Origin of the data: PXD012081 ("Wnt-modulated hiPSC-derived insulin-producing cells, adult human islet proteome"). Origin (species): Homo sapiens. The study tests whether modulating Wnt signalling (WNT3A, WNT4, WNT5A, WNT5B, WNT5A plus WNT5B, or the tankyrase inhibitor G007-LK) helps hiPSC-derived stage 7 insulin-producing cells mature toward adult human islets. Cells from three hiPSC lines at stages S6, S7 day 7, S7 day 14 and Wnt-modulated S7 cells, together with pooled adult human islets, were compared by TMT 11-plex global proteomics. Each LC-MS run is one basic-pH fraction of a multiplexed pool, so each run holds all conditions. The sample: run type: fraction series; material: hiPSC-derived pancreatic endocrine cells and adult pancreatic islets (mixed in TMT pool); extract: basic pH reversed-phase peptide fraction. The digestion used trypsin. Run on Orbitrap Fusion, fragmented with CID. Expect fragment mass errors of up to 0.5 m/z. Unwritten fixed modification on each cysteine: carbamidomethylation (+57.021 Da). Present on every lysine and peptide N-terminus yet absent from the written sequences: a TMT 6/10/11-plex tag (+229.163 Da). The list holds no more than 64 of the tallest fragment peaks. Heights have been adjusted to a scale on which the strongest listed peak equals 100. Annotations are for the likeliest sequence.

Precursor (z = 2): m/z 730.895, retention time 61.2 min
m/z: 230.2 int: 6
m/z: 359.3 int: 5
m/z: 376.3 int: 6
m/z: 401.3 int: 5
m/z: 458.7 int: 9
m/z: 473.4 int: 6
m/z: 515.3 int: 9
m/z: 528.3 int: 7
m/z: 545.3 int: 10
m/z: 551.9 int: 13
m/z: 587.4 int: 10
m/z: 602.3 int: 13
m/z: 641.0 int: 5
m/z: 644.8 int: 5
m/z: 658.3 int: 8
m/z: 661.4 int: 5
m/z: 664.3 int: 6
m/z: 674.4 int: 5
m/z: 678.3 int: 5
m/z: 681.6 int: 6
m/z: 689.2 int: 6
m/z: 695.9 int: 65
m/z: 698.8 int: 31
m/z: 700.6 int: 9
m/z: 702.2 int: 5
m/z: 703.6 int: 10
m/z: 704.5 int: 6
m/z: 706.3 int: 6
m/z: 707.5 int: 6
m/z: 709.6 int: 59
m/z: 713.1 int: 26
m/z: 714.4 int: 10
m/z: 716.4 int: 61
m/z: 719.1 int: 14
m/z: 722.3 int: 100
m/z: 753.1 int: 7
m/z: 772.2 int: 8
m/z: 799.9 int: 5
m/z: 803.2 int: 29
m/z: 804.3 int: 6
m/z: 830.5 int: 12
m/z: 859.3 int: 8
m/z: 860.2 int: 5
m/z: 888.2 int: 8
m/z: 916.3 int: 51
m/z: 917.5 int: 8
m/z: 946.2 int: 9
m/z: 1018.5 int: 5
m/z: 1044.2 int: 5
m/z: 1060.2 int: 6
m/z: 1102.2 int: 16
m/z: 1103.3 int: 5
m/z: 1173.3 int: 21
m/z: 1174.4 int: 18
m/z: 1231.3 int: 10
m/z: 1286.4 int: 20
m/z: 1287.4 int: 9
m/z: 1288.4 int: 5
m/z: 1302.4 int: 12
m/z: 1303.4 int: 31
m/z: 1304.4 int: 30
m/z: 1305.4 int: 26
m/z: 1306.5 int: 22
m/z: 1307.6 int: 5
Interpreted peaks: 359.3 [y3+], 545.3 [y4+], 658.3 [y5+], 772.2 [y6+], 859.3 [y7+], 946.2 [y8+], 515.3 [b3+], 602.3 [b4+], 689.2 [b5+], 803.2 [b6+], 916.3 [b7+], 1102.2 [b8+], 1173.3 [b9+], 1286.4 [b10+], 804.3 [b6+ isotope], 860.2 [y7+ isotope], 917.5 [b7+ isotope], 1103.3 [b8+ isotope], 1287.4 [b10+ isotope]
Top candidate: GNNSSNIWALR, confident
Mods: only the fixed ones
Chemical formula: C60[13C]4H102N19[15N]O19
Bonds covered: 8 of 10
Species: Homo sapiens